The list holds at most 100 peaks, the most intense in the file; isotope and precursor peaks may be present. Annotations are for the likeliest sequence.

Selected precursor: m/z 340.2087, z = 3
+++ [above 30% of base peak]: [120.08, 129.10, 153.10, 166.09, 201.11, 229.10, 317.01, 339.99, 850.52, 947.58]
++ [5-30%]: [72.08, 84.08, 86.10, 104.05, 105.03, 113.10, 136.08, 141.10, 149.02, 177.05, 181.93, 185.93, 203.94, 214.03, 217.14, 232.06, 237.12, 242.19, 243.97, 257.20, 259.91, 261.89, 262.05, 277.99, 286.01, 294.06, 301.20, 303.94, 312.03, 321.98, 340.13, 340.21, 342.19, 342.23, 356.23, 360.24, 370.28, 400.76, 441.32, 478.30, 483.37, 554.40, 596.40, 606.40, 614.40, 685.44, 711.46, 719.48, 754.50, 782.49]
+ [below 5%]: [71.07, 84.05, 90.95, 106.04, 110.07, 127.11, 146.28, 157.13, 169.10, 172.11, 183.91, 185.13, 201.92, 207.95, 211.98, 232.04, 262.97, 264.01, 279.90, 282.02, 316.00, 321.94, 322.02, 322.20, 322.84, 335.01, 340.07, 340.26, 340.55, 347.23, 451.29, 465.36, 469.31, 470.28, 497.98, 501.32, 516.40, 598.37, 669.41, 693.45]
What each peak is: 166.09 [y1+], 237.12 [y2+], 478.30 [y4+], 606.40 [y5+], 719.48 [y6+], 360.24 [y6++], 850.52 [y7+], 947.58 [y8+], 169.10 [b2+], 669.41 [b6+], 782.49 [b7+], 141.10 [a2+], 754.50 [a7+], 340.21 [precursor+++], 342.19 [internal PMI], 370.28 [internal IKK], 441.32 [internal KKIA], 470.28 [internal PMIK], 483.37 [internal IKKI], 501.32 [internal MIKK], 711.46 [internal PMIKKI], 84.08 [imm(K-NH3)], 86.10 [imm(L/I)], 104.05 [imm(M)], 120.08 [imm(F)], 340.55 [precursor+++ isotope]
Potential peptides:
- APMIKKIAF (0.99)
PTMs: none
Elemental formula: C49H83N11O10S
Calculated mass: 1017.6045 Da
Precursor mass error: -0.2 ppm
Bonds covered: 8 of 8
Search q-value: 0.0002
From protein: Telomere-associated protein RIF1 (RIF1, Q5UIP0)
Order taken from the database: none

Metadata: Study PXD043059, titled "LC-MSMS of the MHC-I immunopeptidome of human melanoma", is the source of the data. Sample: Homo sapiens. Sample conditions: extract: MHC class I immunoprecipitated peptides. Measurement was carried out with no protease digestion. Spectra were acquired on orbitrap.